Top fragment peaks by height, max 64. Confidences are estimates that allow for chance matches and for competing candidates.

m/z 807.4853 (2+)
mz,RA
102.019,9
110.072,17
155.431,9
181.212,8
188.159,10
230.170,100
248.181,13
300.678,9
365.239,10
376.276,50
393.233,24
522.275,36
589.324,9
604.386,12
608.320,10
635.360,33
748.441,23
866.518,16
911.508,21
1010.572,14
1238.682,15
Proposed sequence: (tmt)-YELIYVLDK(tmt) (prob. 99%)
Mods: a TMT 6/10/11-plex tag on the N-terminus and a TMT 6/10/11-plex tag on K9
Chemical formula: C72[13C]8H126N12[15N]2O20
Calculated mass: 1612.9482 Da
Mass error: +4.9 ppm
Bond coverage: 7 of 8
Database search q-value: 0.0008
Taxon: Oryctolagus cuniculus
Observed mass: 1612.956 Da
Fragment assignments:
ion	m/z
cleaved tag	230.170
a1	365.239
y1	376.276
b1	393.233
b2	522.275
y3	604.386
b3	635.360
b4	748.441
y5	866.518
b5	911.508
b6	1010.572
b8	1238.682

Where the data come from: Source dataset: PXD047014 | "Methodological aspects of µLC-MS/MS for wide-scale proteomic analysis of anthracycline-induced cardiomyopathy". The sample derives from Oryctolagus cuniculus. The study tests whether microflow LC-MS/MS can replace nanoflow LC-MS/MS for deep TMT-based proteomics, applied to rabbit left ventricular myocardium from severe daunorubicin-induced cardiomyopathy. Three daunorubicin-treated and three saline control rabbits were TMT-labelled, pooled, and analysed after 1D or 2D (high-pH fractionation) separation. Peptides were generated by digestion with trypsin. Tandem mass spectra were obtained on Q Exactive by means of HCD fragmentation.